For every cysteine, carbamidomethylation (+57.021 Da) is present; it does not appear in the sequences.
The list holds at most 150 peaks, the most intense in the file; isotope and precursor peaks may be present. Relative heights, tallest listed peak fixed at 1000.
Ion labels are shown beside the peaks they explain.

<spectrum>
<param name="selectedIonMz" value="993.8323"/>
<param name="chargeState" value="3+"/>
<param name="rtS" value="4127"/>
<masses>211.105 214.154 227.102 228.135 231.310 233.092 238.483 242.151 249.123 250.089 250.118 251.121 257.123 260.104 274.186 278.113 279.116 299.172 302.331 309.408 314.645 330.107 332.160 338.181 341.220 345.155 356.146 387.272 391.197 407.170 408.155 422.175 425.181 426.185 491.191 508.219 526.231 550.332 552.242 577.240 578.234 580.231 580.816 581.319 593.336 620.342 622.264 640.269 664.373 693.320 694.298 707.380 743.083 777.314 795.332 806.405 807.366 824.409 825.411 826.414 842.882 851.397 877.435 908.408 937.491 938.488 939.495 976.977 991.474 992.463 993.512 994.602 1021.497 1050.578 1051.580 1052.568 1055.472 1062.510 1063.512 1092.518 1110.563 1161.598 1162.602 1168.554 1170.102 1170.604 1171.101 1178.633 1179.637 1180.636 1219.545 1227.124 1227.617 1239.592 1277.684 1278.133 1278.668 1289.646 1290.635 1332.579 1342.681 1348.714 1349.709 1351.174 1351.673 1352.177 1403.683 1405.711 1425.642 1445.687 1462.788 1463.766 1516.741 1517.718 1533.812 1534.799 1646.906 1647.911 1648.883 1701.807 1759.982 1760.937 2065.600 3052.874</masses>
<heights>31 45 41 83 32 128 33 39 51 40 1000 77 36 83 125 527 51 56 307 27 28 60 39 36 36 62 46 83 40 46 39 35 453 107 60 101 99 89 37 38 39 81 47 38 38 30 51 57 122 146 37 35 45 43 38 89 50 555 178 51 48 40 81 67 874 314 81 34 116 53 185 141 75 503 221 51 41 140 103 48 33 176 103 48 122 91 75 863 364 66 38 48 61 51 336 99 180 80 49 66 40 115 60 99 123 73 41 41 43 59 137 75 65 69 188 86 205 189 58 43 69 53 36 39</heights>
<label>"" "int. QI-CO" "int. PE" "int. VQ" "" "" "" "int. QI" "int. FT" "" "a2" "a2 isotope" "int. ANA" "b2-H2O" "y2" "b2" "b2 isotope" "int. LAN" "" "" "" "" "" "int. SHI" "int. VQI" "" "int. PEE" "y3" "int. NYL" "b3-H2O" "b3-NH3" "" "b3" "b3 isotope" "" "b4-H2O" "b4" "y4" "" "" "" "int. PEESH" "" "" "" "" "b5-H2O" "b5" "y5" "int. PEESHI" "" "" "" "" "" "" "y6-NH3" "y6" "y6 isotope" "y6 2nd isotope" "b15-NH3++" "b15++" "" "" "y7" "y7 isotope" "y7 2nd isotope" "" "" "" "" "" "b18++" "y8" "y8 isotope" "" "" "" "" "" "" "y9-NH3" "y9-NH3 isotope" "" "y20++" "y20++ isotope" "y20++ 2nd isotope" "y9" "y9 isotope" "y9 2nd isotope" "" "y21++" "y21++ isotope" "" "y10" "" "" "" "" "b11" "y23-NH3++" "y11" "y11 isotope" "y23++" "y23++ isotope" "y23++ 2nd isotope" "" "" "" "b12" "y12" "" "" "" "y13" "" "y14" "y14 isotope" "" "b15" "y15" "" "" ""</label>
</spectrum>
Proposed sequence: NYFTNPEESHILANAVQIICNYLVR with an M+1 precursor (prob. 90%)
Formula: C133H204N36O40S | Monoisotopic mass: 2977.4756 Da | Share of listed intensity explained: 74% | Cleavages seen: 18 of 24 | Residues the ladder does not order: N1-Y2, P6-H10, V24-R25

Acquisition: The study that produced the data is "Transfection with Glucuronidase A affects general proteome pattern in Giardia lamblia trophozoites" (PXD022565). The sample comes from Giardia duodenalis assemblage B. Sample conditions: strain: WBC6; material: trophozoites; genotype: wild type (untransfected); medium: modified TYI-S-33. The digestion used trypsin. Spectra were acquired by HCD fragmentation; the instrument was Q Exactive HF.